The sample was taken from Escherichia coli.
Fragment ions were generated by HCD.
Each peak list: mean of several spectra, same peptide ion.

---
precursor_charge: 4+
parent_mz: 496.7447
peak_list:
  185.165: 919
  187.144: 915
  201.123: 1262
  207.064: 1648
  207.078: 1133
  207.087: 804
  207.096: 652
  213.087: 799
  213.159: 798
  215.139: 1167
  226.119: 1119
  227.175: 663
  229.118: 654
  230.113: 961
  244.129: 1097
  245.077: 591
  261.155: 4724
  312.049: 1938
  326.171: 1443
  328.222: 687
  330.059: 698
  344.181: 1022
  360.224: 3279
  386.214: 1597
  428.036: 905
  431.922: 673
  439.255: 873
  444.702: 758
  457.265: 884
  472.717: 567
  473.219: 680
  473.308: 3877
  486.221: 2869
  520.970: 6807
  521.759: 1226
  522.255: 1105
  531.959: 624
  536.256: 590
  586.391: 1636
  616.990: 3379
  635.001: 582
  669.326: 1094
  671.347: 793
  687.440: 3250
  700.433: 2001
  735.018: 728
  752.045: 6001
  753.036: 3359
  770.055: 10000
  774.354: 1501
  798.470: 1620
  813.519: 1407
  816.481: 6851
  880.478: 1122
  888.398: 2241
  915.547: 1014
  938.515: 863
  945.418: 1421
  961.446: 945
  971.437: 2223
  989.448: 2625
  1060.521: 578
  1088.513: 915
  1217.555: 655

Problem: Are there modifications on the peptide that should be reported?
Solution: Yep: phosphorylation on T9.

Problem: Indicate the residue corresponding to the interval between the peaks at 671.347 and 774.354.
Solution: Observed difference: 103.007. Matching residue: cysteine (C). Residue mass: 103.009.

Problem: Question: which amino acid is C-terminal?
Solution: Lysine (K)

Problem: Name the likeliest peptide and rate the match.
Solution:
* TQRPSTCNT(+79.97)VETLLVNK: probable

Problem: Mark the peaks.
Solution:
213.09,b2-NH3
230.11,b2
244.13,y2-NH3
261.16,y2
326.17,internal ETL-H2O
328.22,internal TLL
344.18,internal ETL
360.22,y3
386.21,b3
444.70,b8++
457.27,internal ETLL
473.31,y4
486.22,b9-H3PO4++
586.39,y5
671.35,b6
687.44,y6
774.35,b7
798.47,y7-H2O
816.48,y7
888.40,b8
915.55,y8
971.44,b9-H3PO4

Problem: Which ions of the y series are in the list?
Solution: y2, y3, y4, y5, y6, y7 and y8.